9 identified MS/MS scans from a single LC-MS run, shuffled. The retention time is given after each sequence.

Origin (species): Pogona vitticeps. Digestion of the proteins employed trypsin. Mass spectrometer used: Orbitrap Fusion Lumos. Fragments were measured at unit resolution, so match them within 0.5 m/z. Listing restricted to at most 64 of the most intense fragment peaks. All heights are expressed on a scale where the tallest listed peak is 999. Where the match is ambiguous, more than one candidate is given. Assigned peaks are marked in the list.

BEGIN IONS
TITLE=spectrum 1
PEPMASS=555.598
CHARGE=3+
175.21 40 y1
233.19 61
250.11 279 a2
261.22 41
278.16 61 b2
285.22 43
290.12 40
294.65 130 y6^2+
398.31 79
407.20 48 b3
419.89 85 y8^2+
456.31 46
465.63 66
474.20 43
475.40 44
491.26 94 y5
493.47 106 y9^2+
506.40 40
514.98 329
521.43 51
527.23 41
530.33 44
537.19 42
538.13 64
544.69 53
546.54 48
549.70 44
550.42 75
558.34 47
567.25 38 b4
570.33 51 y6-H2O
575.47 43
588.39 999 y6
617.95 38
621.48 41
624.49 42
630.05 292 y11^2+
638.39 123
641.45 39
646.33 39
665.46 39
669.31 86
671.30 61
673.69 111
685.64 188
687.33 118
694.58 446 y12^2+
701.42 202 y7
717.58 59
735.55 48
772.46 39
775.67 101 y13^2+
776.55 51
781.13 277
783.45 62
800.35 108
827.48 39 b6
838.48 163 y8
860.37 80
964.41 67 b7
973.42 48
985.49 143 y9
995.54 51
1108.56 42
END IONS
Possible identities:
1. NYEC(+57.02)IFHIPGSATR - 99%
RT (min): 55.6

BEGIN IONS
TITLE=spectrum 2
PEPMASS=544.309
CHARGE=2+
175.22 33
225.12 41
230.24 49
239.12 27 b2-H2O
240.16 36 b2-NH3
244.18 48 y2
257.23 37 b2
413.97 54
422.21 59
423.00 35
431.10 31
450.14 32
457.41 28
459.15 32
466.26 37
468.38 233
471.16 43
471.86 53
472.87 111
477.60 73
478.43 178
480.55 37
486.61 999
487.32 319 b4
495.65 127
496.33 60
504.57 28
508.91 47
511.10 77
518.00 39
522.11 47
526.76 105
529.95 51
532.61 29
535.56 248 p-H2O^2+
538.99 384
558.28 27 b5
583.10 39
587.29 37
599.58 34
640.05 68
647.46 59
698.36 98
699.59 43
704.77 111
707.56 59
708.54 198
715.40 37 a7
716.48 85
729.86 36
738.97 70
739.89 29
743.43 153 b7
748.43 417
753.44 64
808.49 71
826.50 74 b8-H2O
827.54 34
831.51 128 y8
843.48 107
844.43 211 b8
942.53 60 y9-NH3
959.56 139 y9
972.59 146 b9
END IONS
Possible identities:
1. KQETAGKTKP - 99%
RT (min): 23.8

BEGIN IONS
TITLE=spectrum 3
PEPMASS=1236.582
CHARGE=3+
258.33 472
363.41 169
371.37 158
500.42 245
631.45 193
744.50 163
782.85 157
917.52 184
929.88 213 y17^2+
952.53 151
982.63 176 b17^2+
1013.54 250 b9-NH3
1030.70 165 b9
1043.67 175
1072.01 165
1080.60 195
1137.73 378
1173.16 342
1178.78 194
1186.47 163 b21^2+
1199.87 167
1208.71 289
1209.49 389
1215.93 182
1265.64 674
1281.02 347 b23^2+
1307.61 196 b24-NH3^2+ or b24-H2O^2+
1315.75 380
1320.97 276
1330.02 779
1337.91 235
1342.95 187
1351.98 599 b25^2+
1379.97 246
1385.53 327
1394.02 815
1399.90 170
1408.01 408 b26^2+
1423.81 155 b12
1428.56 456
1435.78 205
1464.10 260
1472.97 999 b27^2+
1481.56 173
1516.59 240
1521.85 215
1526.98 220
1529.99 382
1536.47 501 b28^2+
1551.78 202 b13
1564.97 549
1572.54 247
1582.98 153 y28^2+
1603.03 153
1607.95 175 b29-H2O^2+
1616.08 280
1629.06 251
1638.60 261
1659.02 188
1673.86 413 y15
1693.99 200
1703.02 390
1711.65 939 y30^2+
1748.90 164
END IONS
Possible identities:
1. ASQPC(+57.02)LEMIQQHQGLELASLHGMAALEQC(+57.02)LSEQ - 99%
RT (min): 67.6

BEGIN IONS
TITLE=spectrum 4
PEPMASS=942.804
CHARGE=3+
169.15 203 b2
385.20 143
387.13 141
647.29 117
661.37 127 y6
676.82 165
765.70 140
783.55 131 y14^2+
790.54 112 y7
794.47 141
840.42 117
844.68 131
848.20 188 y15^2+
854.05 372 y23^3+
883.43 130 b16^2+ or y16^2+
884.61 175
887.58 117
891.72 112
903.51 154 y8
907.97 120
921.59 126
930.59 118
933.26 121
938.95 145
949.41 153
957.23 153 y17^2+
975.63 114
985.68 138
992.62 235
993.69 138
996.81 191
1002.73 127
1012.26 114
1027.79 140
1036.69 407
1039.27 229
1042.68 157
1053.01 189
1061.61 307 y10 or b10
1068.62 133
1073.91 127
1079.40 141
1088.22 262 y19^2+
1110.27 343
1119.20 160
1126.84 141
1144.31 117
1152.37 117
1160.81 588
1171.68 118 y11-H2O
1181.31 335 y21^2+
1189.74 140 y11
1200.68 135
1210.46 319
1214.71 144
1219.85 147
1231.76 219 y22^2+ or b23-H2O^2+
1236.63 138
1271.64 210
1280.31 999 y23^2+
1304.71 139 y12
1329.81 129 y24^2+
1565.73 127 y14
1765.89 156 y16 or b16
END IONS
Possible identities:
1. APVPTGEVYFAENFDKGTLEGWALSK - 99%
RT (min): 64.1

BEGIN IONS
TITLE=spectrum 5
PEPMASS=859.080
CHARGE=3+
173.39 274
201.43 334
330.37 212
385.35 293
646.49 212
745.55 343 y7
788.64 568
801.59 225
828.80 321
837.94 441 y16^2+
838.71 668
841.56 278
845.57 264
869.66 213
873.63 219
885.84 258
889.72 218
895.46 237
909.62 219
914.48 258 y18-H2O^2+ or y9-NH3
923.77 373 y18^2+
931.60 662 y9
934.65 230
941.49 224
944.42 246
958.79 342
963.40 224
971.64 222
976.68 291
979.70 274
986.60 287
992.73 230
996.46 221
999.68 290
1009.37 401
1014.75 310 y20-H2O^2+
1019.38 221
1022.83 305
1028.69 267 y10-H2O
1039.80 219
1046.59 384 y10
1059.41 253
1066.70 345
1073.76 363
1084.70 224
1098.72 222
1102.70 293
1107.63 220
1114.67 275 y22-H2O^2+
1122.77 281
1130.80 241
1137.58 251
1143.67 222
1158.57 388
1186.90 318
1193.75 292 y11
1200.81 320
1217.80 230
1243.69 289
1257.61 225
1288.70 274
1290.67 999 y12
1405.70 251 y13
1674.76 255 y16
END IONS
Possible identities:
1. SLELSSLGNPGDDPFDGESLGKQGR - 99%
RT (min): 56.3

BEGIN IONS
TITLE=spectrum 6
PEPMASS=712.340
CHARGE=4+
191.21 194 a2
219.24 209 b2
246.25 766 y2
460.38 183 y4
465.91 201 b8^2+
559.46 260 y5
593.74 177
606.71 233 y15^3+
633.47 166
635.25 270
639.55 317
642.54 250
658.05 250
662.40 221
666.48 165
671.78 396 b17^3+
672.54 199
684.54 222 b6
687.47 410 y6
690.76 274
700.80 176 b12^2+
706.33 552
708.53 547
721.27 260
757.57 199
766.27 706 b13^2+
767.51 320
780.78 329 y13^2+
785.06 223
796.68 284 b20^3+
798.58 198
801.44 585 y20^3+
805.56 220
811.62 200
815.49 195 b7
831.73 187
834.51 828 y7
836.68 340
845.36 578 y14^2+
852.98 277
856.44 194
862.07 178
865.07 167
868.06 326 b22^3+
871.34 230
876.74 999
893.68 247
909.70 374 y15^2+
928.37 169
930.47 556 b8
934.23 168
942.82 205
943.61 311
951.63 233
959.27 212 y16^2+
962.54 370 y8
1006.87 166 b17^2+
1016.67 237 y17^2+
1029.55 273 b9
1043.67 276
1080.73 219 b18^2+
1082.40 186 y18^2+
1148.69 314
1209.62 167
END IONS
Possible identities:
1. SMVKTHMDVKENMESHQFQVVDAR - 99%
RT (min): 45.7

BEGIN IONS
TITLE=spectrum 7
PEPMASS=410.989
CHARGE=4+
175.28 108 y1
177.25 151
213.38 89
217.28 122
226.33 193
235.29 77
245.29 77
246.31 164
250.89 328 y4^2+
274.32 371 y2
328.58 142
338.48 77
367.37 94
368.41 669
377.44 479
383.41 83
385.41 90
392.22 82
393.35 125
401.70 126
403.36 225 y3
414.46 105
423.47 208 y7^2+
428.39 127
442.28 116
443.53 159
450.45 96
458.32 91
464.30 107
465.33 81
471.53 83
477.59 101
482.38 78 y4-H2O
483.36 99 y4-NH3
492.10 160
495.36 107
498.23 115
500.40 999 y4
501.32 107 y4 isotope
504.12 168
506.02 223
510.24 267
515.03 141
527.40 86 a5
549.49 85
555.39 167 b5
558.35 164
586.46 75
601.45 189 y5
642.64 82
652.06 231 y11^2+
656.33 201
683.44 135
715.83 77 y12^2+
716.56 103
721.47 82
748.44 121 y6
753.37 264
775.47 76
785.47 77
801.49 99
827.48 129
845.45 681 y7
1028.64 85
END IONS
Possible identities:
1. IPKTDLKPFTPEVR - 99%
RT (min): 46.4

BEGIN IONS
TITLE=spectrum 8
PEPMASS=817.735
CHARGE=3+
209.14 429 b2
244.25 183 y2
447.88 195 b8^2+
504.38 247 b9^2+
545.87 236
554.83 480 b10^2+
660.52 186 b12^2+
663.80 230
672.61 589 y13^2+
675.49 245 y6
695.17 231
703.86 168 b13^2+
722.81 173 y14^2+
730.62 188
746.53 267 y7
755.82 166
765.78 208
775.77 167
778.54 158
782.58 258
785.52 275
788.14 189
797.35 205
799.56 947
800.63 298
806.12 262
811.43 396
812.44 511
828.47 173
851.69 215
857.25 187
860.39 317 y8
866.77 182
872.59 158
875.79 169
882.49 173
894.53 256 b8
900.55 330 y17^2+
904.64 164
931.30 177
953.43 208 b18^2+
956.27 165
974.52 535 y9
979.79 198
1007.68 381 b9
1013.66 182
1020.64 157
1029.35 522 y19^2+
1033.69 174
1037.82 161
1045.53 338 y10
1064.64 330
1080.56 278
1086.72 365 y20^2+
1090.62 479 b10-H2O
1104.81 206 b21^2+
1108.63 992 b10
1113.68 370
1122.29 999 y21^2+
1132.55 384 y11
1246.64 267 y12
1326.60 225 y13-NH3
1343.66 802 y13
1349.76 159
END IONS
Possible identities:
1. AHADTRIELTPNSANNAEQSSPK - 99%
RT (min): 39.1

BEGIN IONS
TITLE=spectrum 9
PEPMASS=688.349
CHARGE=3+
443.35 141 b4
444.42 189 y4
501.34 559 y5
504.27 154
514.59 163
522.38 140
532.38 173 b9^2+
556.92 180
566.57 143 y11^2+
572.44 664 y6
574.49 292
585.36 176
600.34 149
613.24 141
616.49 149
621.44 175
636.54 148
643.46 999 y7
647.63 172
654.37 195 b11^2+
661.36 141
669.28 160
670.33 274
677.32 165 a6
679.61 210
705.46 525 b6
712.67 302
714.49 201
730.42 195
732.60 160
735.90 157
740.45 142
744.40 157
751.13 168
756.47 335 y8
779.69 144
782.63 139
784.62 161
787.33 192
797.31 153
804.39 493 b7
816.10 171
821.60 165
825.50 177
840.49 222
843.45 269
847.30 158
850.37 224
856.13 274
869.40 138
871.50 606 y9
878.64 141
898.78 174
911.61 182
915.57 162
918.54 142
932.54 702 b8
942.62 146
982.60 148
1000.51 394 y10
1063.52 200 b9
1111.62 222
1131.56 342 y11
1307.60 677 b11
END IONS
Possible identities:
1. KSQVMMVQMEDIAAGPVTK - 99%
RT (min): 54.8